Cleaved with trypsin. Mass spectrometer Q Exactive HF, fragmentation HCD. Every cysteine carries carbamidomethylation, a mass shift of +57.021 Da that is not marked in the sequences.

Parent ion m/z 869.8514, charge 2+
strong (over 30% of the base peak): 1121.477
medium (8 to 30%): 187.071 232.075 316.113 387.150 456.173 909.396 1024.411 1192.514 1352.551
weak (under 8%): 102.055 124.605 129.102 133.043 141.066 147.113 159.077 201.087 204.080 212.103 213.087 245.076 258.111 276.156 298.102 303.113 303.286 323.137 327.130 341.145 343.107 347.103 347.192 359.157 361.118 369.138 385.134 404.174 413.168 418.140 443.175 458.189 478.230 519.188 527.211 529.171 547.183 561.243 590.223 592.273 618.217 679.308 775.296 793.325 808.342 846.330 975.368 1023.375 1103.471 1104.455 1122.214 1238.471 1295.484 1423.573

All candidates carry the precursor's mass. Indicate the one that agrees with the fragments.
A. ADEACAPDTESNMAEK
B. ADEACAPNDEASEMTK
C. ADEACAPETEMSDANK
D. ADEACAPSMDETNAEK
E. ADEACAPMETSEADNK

Option A.

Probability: 0.99
Peak identities: y10 at 1121.477; b3 at 316.113; y11 at 1192.514; b2 at 187.071; b4 at 387.150; int(AC) at 232.075; y9 at 1024.411; y8 at 909.396; y12 at 1352.551; y6 at 679.308; b5 at 547.183; int(EAC-H2O) at 343.107; int(ACA) at 303.113; int(DE) at 245.076; int(AC-CO) at 204.080; imm. E at 102.055; int(EA) at 201.087; imm. C(cam) at 133.043; b6 at 618.217; y10^2 at 561.243; b4-H2O at 369.138; y10-NH3 at 1104.455; y10-H2O at 1103.471; y5 at 592.273; y4 at 478.230; int(PDTE) at 443.175; y3 at 347.192; y1 at 147.113; a2 at 159.077; y13 at 1423.573; int(EAC) at 361.118; b5-H2O at 529.171; y7 at 808.342; a4 at 359.157; b3-H2O at 298.102; y2 at 276.156; y1-H2O at 129.102; int(PD) at 213.087; a6 at 590.223; a5 at 519.188